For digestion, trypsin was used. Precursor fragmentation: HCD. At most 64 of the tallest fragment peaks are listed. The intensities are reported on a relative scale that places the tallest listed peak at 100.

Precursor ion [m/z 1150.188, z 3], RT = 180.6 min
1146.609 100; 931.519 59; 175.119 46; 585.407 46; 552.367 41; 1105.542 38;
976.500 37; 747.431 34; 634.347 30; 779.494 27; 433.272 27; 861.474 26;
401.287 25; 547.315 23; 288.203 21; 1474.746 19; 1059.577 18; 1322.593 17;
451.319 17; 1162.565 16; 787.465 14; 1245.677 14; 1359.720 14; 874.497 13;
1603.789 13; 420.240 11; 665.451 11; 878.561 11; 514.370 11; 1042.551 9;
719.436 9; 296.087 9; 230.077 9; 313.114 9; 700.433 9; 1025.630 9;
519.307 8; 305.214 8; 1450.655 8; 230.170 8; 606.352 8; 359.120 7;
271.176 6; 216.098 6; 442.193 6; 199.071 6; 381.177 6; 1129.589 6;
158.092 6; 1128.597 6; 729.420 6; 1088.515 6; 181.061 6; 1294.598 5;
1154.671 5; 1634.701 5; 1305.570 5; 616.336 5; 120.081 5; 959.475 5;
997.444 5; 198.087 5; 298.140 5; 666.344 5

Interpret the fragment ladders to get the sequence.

Charge 3+ and m/z 1150.188 put the neutral mass of the precursor at 3447.542 Da.

y ions: C-terminus first, starting mass water plus a proton (19.018):
y1 175.119: +156.101 = R
y2 288.203: +113.084 = L/I
y3 401.287: +113.084 = L/I
y4 514.370: +113.083 = L/I
y5 585.407: +71.037 = A
y6 700.433: +115.026 = D
y7 787.465: +87.032 = S
y8 874.497: +87.032 = S
y9 931.519: +57.022 = G
y10 1059.577: +128.058 = Q
y11 1146.609: +87.032 = S
y12 1245.677: +99.068 = V
y13 1359.720: +114.043 = N
y14 1474.746: +115.026 = D
y15 1603.789: +129.043 = E
Going from the last y ion to the whole peptide (MH+): 1844.76 = an open gap

The b series is read from the N-terminus and starts from a proton (1.007):
b1 433.272: +432.265 = Q with the terminal +304.21
b2 547.315: +114.043 = N
b3 634.347: +87.032 = S
b4 747.431: +113.084 = L/I
b5 861.474: +114.043 = N
b6 976.500: +115.026 = D
b7 1105.542: +129.042 = E
b8 1162.565: +57.023 = G
b9 1322.593: +160.028 = C(+57.02)
b10 1450.655: +128.062 = Q

Given the precursor mass, the b ion at 1450.655 and the y ion at 1603.789 break bonds that are 395.11 apart: an open gap

So far the sequence reads (tmtpro)-QNSLNDEGC(cam)Q[395.11]EDNVSQGSSDALLLR, with masses in place of the unread parts. L = Leu or Ile.

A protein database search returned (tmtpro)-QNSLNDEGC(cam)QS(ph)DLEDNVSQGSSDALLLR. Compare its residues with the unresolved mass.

395.11 Da is S(ph)DL, whose residues add up to 395.109.
The peptide's calculated mass is 3447.542 Da.

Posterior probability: 0.99
Marked peaks:
- 175.12: y1
- 288.20: y2
- 401.29: y3
- 514.37: y4
- 585.41: y5
- 700.43: y6
- 787.47: y7
- 874.50: y8
- 931.52: y9
- 1059.58: y10
- 1146.61: y11
- 1245.68: y12
- 1359.72: y13
- 1474.75: y14
- 1603.79: y15
- 433.27: b1
- 547.32: b2
- 634.35: b3
- 747.43: b4
- 861.47: b5
- 976.50: b6
- 1105.54: b7
- 1162.57: b8
- 1322.59: b9
- 1450.66: b10
- 158.09: y1-NH3
- 271.18: y2-NH3
- 1042.55: y10-NH3
- 1128.60: y11-H2O
- 1129.59: y11-NH3
- 616.34: b3-H2O
- 729.42: b4-H2O
- 959.48: b6-NH3
- 1088.52: b7-NH3
- 1305.57: b9-NH3
- 1634.70: b12-H3PO4
- 606.35: a3
- 719.44: a4
- 1294.60: a9
- 198.09: internal SQ-H2O
- 216.10: internal SQ
- 230.08: internal ND
- 359.12: internal NDE
- 305.21: whole tag